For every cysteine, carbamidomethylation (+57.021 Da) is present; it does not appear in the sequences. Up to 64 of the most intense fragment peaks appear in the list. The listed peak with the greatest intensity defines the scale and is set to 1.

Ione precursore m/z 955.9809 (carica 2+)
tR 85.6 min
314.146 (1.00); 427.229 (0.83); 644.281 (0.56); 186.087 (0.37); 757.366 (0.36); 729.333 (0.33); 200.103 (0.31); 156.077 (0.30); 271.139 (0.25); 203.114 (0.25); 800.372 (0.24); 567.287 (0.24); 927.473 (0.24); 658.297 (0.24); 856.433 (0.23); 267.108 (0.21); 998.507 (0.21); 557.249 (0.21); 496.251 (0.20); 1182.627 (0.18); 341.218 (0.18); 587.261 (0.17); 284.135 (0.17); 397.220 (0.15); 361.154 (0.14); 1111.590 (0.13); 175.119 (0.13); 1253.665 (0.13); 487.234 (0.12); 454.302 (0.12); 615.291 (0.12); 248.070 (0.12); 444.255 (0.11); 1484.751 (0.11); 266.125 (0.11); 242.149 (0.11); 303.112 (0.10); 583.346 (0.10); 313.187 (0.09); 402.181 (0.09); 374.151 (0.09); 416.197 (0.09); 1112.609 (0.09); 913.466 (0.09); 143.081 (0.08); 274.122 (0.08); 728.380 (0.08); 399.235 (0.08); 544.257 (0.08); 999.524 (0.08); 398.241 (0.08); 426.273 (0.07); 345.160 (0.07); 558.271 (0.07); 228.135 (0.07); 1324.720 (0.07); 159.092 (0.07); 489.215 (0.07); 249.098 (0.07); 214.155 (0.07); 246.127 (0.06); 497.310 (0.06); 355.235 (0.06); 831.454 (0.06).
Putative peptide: [+43.0058]-AAQLCAAALAAVLSCLQH, 0.99
PTMs: carbamylation on the N-terminus | Theoretical neutral mass: 1909.9502 Da | Mass error: -1.6 ppm | Bond coverage: 16 of 17 | Protein match: Hexokinase-3 (HK3, P52790) | Neutral mass: 1909.947 Da | Order taken from the database: A1-A2
Marked peaks: 143.081 -> AA internal, 156.077 -> y1, 186.087 -> b2, 200.103 -> AQ internal, 214.155 -> QL-CO internal, 242.149 -> QL internal, 246.127 -> LC-CO internal, 248.070 -> SC internal, 266.125 -> y2-H2O, 267.108 -> y2-NH3, 274.122 -> LC internal, 284.135 -> y2, 303.112 -> CAA internal, 313.187 -> AQL internal, 314.146 -> b3, 345.160 -> LCA internal, 355.235 -> LAAV internal, 361.154 -> LSC internal, 374.151 -> CAAA internal, 397.220 -> y3, 399.235 -> a4, 402.181 -> QLC internal, 416.197 -> LCAA internal, 427.229 -> b4, 489.215 -> SCLQ internal, 557.249 -> y4, 587.261 -> b5, 644.281 -> y5, 658.297 -> b6, 729.333 -> b7, 757.366 -> y6, 800.372 -> b8, 856.433 -> y7, 927.473 -> y8, 998.507 -> y9, 1111.590 -> y10, 1182.627 -> y11, 1253.665 -> y12

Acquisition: The sample was prepared from Homo sapiens. Conditions of this sample: clinical group: histologically normal; time: adult; material: monocytes; extract: basic reversed-phase peptide fractionation; method: basic reversed-phase fractionation, LTQ Orbitrap Elite; fraction: 06. The technique used to fragment the peptides was HCD.